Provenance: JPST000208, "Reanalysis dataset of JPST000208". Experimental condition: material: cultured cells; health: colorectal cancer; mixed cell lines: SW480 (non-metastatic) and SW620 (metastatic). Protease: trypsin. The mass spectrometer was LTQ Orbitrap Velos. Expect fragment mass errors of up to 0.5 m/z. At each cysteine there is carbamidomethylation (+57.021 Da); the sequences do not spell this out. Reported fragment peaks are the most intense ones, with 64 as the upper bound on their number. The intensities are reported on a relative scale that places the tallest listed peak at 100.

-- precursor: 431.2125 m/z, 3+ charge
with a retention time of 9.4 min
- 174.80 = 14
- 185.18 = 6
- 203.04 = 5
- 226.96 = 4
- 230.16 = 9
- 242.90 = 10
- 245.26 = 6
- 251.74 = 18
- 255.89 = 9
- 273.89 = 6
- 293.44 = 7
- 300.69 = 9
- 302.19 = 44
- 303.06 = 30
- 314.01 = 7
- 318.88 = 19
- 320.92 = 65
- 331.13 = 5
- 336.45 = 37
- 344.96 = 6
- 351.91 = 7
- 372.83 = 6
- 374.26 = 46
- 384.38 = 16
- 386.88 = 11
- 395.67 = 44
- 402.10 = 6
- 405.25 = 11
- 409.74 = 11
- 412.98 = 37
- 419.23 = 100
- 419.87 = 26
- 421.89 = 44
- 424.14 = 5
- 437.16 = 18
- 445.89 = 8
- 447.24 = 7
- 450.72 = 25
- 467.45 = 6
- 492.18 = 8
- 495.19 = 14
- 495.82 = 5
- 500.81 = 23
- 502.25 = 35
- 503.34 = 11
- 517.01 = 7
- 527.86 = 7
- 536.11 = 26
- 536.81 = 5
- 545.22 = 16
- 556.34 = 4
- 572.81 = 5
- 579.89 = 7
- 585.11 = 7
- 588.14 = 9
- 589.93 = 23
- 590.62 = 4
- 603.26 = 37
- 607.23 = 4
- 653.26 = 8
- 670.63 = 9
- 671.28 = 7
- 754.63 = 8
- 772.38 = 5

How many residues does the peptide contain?
It contains 12 residues.

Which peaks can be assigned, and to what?
374.26 [y_3]; 502.25 [y_4]; 251.74 [y_4(2+)]; 603.26 [y_5]; 302.19 [y_5(2+)]; 445.89 [y_8(2+)]; 545.22 [y_10(2+)]; 203.04 [b_2]; 402.10 [b_4]; 495.19 [b_10(2+)]; 500.81 [y_9-18(2+)]; 671.28 [b_7-18]; 336.45 [b_7-18(2+)]; 450.72 [b_9-18(2+)]; 395.67 [b_8(2+) or y_7(2+)]; 503.34 [y_4 isotope]

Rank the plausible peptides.
DSAQTSVTQAQR
Estimated probability: 0.99

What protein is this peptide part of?
Nuclear mitotic apparatus protein 1 (NUMA1, Q14980), residues 632 to 643.

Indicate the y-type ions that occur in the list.
y3, y4, y5, y8 and y10.

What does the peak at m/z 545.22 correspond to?
The peak at m/z 545.22 is y_10(2+): the last 10 residues (AQTSVTQAQR), charge 2+.

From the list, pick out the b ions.
b2, b4 and b10.